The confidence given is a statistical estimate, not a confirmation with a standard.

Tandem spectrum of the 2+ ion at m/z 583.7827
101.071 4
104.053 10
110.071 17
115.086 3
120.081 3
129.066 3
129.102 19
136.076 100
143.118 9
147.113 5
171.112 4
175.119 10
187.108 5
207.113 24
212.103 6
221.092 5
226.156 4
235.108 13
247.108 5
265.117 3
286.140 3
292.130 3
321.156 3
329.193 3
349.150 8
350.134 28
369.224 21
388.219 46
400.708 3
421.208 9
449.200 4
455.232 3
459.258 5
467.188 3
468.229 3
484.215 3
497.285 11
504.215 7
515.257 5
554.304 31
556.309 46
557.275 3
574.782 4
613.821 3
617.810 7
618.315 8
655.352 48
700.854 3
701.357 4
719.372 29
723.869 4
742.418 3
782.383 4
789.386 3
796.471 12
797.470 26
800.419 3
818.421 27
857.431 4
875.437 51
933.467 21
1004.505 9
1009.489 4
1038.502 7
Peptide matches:
  GAYGYTGPAGPR: confident
PTMs: none
Formula: C52H75N15O16
Calculated mass: 1165.5516 Da
Precursor error: -0.7 ppm
Explained intensity: 47%
Cleavages seen: 8 of 11
Protein: Squalene-hopene cyclase-like protein (Amuc_1987, B2UNT2)
Location: 212-223
Residues whose order the peaks leave open: G1-A2, P8-A9, G10-P11
Fragment ions: 136.08 (imm Y), 875.44 (y9), 655.35 (y7), 554.30 (y6), 818.42 (y8), 207.11 (AY-CO internal), 235.11 (AY internal), 497.29 (y5), 175.12 (y1), 349.15 (b4), 1038.50 (y10), 247.11 (YT-H2O internal), 221.09 (YG internal), 574.78 (prec-H2O 2+), 857.43 (y9-H2O), 101.07 (a2), 129.07 (b2), 265.12 (YT internal), 321.16 (a4), 329.19 (y3), 292.13 (b3), 400.71 (y8-H2O 2+)

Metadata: The biological source of the sample is Akkermansia muciniphila ATCC BAA-835. Sample conditions: strain: MucT (ATCC BAA-835); material: cells; medium: basal medium; treatment: vehicle control; time: 21 h. Protein digestion was performed with trypsin. Spectra from Orbitrap Exploris 480, fragmentation method HCD.